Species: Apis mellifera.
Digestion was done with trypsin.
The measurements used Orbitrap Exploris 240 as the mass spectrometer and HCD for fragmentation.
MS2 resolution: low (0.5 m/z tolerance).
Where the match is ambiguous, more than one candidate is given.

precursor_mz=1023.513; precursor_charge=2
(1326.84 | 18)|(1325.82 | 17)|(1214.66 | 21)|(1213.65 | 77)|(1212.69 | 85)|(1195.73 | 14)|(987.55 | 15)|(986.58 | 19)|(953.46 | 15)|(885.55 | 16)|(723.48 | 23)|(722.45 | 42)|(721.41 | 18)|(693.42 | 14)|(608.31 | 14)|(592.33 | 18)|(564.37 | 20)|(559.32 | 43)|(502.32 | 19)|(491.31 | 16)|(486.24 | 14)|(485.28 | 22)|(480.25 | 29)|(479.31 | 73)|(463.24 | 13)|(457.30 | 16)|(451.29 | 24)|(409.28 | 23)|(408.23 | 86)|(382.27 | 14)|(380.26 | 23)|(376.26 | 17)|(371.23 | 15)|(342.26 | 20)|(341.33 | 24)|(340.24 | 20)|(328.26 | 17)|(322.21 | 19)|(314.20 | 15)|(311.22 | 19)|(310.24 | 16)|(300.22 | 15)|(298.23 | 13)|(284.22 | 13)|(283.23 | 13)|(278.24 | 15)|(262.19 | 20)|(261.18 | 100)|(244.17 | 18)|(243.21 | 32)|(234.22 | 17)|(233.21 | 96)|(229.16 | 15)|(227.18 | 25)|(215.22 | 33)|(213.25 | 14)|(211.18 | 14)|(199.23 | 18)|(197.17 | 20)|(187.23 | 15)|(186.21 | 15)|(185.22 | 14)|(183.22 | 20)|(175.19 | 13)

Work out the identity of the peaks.
a2+ 215.22
b2+ 243.21
b3-H2O+ 322.21
b3+ 340.24
b4-H2O+ or y4-NH3+ 485.28
y4+ 502.32
y5+ 559.32
a6+ 693.42
b6+ 721.41
y6+ 722.45
y6+ M+1 723.48
y7+ 885.55
y8+ 986.58
y10+ 1212.69
y10+ M+1 1213.65
y11+ 1325.82

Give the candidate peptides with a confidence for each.
ELPYFALPETYYGNQLK
Estimated confidence: very high
Other possibilities: none

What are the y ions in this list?
y4, y5, y6, y7, y8, y10 and y11.

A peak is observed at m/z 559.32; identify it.
The signal at m/z 559.32 is annotated y5+: the last 5 residues (GNQLK), charge 1+.